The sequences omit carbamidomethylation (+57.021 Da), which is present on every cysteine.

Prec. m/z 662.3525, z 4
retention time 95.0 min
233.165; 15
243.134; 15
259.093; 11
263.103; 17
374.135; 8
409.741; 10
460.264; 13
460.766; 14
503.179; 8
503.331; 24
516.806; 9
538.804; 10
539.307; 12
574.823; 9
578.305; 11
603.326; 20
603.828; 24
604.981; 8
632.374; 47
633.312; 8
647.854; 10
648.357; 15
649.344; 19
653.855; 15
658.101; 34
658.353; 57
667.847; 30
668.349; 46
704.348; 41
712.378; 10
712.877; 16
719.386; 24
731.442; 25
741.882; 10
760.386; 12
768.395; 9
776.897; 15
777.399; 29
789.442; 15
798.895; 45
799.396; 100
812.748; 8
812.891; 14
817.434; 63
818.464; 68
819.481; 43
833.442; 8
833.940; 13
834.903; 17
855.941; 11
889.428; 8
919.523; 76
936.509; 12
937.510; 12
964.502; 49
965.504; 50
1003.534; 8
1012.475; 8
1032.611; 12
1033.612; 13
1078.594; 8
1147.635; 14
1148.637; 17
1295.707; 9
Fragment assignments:
| m/z | ion |
|---|---|
| 503.331 | y4 |
| 632.374 | y5 |
| 731.442 | y6 |
| 409.741 | y7^2+ |
| 919.523 | y8 |
| 460.264 | y8^2+ |
| 1032.611 | y9 |
| 516.806 | y9^2+ |
| 1147.635 | y10 |
| 647.854 | y11^2+ |
| 712.378 | y12^2+ |
| 776.897 | y13^2+ |
| 833.442 | y14^2+ |
| 604.981 | y15^3+ |
| 633.312 | b7-NH3 |
| 704.348 | b8-NH3 |
| 817.434 | b9-NH3 |
| 964.502 | b10-NH3 |
| 538.804 | b11-H2O^2+ |
| 603.326 | b12-H2O^2+ |
| 667.847 | b13-H2O^2+ |
| 798.895 | b15-H2O^2+ |
| 658.101 | prec-NH3^4+ |
| 243.134 | int. LE |
| 259.093 | int. EE |
| 263.103 | int. FD |
| 460.766 | y8^2+ 13C |
| 539.307 | b11-H2O^2+ 13C |
| 603.828 | b12-H2O^2+ 13C |
| 648.357 | y11^2+ 13C |
| 658.353 | prec-NH3^4+ 13C |
| 668.349 | b13-H2O^2+ 13C |
| 712.877 | y12^2+ 13C |
| 833.940 | y14^2+ 13C |
| 965.504 | b10-NH3 13C |
| 1033.612 | y9 13C |
| 1148.637 | y10 13C |
Best match: QPGGRPGALFLEEFDITSVESLKR
Estimated probability: 0.99
Theoretical neutral mass: 2645.3813 Da
Cleavages seen: 12 of 23
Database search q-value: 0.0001
Protein match: NAD(P)-binding domain-containing protein (CHLRE_06g274650v5, A0A2K3DNJ3)
Position in protein: 160-183
Taxon: Chlamydomonas reinhardtii
Order not fixed by the main ion series: Q1-L9, S21-R24

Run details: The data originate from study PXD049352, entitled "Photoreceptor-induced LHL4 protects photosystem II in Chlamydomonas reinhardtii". The sample material stems from Chlamydomonas reinhardtii. Protein cleavage by trypsin. Spectra from Orbitrap Exploris 480.